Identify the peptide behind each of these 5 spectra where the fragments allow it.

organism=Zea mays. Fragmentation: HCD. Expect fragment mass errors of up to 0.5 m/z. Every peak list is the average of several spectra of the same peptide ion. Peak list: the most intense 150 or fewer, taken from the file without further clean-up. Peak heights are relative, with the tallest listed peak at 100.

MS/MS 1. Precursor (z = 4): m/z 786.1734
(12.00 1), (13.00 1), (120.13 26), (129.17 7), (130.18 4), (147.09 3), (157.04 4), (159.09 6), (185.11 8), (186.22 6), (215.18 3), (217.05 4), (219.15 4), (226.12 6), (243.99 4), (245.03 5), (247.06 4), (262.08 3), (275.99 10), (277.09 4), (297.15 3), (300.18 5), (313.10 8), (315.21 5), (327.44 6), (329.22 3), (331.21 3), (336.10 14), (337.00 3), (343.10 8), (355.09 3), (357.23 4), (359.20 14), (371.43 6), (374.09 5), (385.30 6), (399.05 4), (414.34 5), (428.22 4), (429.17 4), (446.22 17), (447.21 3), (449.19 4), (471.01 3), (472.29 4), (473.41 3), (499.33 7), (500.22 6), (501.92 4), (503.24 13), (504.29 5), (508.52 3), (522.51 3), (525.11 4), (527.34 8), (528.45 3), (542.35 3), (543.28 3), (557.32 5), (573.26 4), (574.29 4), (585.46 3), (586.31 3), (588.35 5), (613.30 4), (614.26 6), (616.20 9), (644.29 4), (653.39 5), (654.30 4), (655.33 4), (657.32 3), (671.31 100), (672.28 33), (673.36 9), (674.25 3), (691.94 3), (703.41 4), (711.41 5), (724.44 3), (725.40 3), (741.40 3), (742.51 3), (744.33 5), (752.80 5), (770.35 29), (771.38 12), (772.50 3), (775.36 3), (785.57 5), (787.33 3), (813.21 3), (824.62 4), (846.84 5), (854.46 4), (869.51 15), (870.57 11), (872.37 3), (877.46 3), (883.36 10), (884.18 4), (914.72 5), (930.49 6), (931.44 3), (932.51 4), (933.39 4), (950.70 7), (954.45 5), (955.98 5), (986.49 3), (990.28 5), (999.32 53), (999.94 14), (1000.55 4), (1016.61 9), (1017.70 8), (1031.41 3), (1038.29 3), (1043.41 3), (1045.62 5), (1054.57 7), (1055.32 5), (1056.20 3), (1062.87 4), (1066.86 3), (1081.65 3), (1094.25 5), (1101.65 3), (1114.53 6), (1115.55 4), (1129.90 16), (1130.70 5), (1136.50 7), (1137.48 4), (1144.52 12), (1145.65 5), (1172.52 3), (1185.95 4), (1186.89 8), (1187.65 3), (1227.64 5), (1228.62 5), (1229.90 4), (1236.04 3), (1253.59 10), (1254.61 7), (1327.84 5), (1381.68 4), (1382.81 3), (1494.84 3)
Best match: GKEVLSGVVFQ[Deamidated]PFEEIKGELALVPQSPDK [tentative] or GKEVLSGVVFQPFEEIKGELALVPQ[Deamidated]SPDK [doubtful]
Positional isomers that this scan does not fully resolve.
Source protein: Ferritin-1, chloroplastic (FER1, P29036)
Peaks accounted for under the best match:
671.31: y6 or b7
999.32: y18++ or b28+++
770.35: y7
120.13: immonium F
446.22: y4
1129.90: b21++
869.51: b9
336.10: b7++ or y6++
359.20: y3
771.38: y7 M+1
1253.59: y12
883.36: y8
1016.61: b10
1186.89: y21++ or b22++
527.34: b5
1254.61: y12 M+1
614.26: b6
954.45: y9
315.21: b3
884.18: y8 M+1
1381.68: y13
574.29: y5
428.22: y4-H2O
297.15: b3-H2O
447.21: y4 M+1
1382.81: y13 M+1
262.08: y2
147.09: y1
1494.84: y14
528.45: b5 M+1

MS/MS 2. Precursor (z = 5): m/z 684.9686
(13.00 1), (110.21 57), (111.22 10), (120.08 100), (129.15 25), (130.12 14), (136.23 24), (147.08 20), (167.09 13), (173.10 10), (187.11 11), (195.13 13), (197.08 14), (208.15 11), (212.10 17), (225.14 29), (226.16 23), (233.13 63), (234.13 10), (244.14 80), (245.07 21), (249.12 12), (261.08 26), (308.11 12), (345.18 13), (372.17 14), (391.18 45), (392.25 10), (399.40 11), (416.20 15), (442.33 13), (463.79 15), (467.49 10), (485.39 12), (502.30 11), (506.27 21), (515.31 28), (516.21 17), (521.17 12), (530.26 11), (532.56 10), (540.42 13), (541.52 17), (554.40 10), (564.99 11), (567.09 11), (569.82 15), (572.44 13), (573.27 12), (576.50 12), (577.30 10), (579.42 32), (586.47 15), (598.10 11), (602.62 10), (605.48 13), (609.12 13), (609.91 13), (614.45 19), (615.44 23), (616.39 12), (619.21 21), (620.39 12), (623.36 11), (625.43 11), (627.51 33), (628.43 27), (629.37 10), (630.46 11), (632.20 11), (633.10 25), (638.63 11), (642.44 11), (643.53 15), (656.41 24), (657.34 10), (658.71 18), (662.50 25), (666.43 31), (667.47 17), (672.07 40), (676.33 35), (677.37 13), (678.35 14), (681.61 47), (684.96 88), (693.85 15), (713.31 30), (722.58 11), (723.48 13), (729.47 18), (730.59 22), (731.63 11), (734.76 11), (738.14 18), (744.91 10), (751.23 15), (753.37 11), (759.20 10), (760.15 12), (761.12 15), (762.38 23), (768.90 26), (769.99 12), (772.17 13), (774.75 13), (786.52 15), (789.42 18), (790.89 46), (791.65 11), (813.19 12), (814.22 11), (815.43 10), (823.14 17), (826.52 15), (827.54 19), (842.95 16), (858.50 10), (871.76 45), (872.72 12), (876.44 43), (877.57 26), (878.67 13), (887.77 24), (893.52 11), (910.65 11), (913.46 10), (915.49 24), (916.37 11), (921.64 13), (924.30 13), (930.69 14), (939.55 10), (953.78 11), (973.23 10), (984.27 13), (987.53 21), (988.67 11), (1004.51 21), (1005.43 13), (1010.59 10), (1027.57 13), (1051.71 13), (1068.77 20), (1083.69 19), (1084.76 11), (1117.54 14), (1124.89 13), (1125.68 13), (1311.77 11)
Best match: IFSHM[Oxidation]KPN[Deamidated]SILGLSHGFLLGHLQSLGLDFPK [fairly confident] or IFSHM[Oxidation]KPNSILGLSHGFLLGHLQ[Deamidated]SLGLDFPK [doubtful]
Positional isomers that this scan does not fully resolve.
Bonds covered: 18 of 30
Peaks accounted for under the best match:
120.08: immonium F
244.14: y2
233.13: a2
110.21: immonium H
681.61: prec-H2O^5
391.18: y3
871.76: y16++
876.44: y8
672.07: b12++
676.33: y6
666.43: b18+++
877.57: y8 M+1
261.08: b2
1004.51: y9
506.27: y4
619.21: y5
1068.77: y20++
147.08: y1
789.42: y7
842.95: y15++
1117.54: y10
677.37: y6 M+1
1005.43: y9 M+1
530.26: b9++
632.20: b5
392.25: y3 M+1

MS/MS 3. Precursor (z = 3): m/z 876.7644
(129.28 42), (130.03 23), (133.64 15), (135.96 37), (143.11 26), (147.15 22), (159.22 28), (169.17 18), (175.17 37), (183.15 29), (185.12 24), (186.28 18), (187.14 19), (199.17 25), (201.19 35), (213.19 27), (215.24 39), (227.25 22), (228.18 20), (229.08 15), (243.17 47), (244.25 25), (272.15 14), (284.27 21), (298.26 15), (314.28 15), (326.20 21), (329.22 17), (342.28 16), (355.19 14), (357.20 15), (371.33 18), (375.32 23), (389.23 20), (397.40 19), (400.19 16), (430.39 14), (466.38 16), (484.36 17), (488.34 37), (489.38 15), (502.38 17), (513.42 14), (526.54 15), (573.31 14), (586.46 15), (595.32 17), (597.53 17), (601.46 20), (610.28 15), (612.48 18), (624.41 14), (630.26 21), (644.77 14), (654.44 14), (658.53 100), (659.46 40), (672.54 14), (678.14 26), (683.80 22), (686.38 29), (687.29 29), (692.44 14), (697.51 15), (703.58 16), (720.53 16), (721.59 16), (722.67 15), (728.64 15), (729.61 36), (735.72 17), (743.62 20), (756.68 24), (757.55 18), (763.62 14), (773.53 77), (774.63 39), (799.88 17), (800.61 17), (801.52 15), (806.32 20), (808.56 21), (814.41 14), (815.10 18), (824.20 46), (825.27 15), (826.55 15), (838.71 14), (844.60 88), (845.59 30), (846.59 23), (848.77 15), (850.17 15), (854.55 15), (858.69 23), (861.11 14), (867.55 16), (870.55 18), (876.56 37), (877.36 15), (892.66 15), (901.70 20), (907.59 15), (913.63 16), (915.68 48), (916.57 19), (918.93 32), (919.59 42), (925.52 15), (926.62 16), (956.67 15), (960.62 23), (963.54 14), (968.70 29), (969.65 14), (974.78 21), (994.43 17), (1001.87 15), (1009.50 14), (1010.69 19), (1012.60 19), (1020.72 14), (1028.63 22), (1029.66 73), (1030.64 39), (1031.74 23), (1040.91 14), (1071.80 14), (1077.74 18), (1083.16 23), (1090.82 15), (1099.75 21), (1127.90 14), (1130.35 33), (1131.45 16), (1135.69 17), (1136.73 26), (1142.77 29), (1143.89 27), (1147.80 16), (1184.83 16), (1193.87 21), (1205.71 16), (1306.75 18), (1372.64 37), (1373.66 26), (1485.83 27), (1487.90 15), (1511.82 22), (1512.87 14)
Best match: IENSEGLDHFDDILN[Deamidated]AADGIIISR [fairly confident] or IEN[Deamidated]SEGLDHFDDILNAADGIIISR [doubtful]
Positional isomers that this scan does not fully resolve.
Bonds covered: 14 of 23
Peaks accounted for under the best match:
658.53: y6
844.60: y8
773.53: y7
915.68: y9
243.17: b2
919.59: b17-H2O++
659.46: y6 M+1
215.24: a2
774.63: y7 M+1
1030.64: y10
175.17: y1
488.34: y4
1372.64: b12
845.59: y8 M+1
1373.66: b12 M+1
1136.73: y21++
375.32: y3
1031.74: y10 M+1
1028.63: y19++
630.26: b6
1193.87: y22++
601.46: y5
1012.60: y10-H2O
916.57: y9 M+1
329.22: a3
799.88: b14++
826.55: y8-H2O
489.38: y4 M+1
573.31: b5

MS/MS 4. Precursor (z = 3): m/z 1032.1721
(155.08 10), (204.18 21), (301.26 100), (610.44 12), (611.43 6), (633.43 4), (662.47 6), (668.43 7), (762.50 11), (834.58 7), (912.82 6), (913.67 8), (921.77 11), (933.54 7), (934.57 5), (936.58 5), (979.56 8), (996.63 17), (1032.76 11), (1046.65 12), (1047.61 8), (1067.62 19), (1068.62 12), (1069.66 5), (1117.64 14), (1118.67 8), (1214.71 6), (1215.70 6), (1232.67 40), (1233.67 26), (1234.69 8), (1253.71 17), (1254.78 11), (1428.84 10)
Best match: GPVENLADHLADPVNNNAWAYATNFVPGK [confident]
Bonds covered: 13 of 28
Peaks accounted for:
301.26: y3
1232.67: b12
1233.67: b12 M+1
204.18: y2
1067.62: y10
996.63: y9
1253.71: y11
1117.64: b11
1068.62: y10 M+1
1046.65: b10
610.44: b6
1254.78: y11 M+1
762.50: y7
921.77: b18++
155.08: b2
1428.84: b14
1118.67: b11 M+1
1047.61: b10 M+1
979.56: y9-NH3
933.54: b9
1214.71: b12-H2O
611.43: b6 M+1
934.57: b9 M+1

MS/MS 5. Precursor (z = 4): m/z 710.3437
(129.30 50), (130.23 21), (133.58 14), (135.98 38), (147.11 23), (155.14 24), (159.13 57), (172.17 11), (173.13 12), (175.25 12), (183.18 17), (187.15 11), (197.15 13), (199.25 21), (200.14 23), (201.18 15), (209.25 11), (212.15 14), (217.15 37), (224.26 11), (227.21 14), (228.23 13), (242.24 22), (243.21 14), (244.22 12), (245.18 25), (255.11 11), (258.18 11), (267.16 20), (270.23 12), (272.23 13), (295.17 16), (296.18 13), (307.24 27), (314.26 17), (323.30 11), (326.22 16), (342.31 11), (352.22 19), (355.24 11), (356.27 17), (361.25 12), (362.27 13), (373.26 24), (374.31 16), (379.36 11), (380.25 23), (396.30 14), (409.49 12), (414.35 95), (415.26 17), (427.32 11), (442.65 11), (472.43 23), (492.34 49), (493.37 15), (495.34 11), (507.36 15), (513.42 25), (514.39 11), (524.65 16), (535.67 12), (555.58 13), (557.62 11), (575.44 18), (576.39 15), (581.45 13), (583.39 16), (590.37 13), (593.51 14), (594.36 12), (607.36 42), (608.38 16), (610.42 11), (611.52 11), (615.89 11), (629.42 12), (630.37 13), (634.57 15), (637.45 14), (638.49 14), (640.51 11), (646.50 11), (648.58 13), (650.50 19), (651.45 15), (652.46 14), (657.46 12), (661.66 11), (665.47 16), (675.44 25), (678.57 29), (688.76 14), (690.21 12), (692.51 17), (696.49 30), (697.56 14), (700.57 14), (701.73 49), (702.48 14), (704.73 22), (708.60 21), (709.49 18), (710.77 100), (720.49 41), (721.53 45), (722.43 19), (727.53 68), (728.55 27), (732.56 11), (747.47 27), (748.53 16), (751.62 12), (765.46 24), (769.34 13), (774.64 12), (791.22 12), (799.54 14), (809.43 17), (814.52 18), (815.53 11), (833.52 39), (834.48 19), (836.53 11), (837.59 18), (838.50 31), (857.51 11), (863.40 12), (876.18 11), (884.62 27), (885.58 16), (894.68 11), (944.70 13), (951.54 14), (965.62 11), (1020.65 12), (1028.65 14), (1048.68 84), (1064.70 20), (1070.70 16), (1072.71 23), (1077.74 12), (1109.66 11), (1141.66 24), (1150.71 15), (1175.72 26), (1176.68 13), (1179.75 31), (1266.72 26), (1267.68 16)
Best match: GPNGAAAGVGAQHSQC[Carbamidomethyl]YAAWYAHVPGLK [confident]
Bonds covered: 16 of 27
Peaks accounted for:
414.35: y4
159.13: immonium W
129.30: y1-H2O
721.53: y7
135.98: immonium Y
838.50: y24+++
696.49: y18+++
884.62: y8
1175.72: b14
513.42: y5
155.14: b2
1141.66: y10
1072.71: y19++
147.11: y1
650.50: y6
722.43: y7 M+1
415.26: y4 M+1
326.22: b4
885.58: y8 M+1
1070.70: y9
1150.71: y21++
951.54: b12
1176.68: b14 M+1
944.70: y16++
876.18: y15++ or b19-H2O++
514.39: y5 M+1
732.56: b16++